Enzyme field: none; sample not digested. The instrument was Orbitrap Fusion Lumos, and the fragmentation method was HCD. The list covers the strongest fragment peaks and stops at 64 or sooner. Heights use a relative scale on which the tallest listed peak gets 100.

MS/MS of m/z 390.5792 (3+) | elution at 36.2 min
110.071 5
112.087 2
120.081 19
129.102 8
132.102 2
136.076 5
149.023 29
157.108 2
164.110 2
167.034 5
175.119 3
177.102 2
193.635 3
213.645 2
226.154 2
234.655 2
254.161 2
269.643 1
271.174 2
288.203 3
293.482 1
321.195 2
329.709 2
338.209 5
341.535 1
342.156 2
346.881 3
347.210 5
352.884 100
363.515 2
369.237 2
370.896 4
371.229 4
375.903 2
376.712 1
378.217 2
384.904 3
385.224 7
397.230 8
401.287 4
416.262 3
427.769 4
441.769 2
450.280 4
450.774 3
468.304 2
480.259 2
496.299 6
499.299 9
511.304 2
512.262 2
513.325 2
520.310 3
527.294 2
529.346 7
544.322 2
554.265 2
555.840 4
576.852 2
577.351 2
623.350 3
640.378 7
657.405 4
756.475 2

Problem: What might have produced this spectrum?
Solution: RRTVQQLRL (0.99)

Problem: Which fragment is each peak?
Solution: {"397.230": "b3-NH3", "640.378": "y5-NH3", "385.224": "b6^2", "529.346": "y4", "496.299": "b4-NH3", "401.287": "y3", "657.405": "y5", "288.203": "y2", "384.904": "prec-NH3^3", "132.102": "y1", "321.195": "b5^2", "513.325": "b4", "157.108": "b2^2", "511.304": "b8-NH3^2", "756.475": "y6", "112.087": "Imm-R-NH3", "441.769": "b7^2", "271.174": "y2-NH3", "376.712": "b6-NH3^2"}